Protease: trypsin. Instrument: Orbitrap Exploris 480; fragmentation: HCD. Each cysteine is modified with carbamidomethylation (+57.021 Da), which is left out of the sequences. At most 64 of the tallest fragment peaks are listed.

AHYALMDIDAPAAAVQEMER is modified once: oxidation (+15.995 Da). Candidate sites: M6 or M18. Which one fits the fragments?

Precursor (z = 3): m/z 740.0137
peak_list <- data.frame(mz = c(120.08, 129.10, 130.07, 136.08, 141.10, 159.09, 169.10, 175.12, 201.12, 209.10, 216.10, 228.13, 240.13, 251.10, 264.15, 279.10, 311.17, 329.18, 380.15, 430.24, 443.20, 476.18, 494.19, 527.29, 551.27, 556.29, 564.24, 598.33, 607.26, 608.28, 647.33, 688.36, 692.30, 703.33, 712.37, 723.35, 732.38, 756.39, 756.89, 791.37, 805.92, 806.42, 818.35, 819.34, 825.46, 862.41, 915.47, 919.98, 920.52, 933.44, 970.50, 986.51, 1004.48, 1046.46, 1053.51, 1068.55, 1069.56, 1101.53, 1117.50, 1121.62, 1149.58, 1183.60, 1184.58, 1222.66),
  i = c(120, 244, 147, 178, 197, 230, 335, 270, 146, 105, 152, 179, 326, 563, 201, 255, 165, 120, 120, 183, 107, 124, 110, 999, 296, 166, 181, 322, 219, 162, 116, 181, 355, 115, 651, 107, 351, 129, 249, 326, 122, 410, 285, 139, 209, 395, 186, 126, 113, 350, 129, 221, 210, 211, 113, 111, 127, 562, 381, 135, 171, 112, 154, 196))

So it is M6: AHYALM[Oxidation]DIDAPAAAVQEMER. The assignment to M6 agrees with y7 at 862.41, y10 at 1101.53 and b10 at 1117.50, while the assignment to M18 does not.

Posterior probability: 99%
Matched peaks:
136.08,imm(Y)
175.12,y1
209.10,b2
240.13,internal APA
311.17,internal APAA
443.20,b4
551.27,y10++
556.29,b5
564.24,y4
692.30,y5
703.33,b6
791.37,y6
818.35,b7
862.41,y7
933.44,y8
1004.48,y9
1046.46,b9
1101.53,y10
1117.50,b10
Probable co-eluting peptide: DYTNLVAEKDGWLNAPPGTR, charge 3, m/z 739.70; its peaks: b2 279.10, b3 380.15, y4 430.24, b4 494.19, y5 527.29, y6 598.33, y7 712.37, y8 825.46, y10 1068.55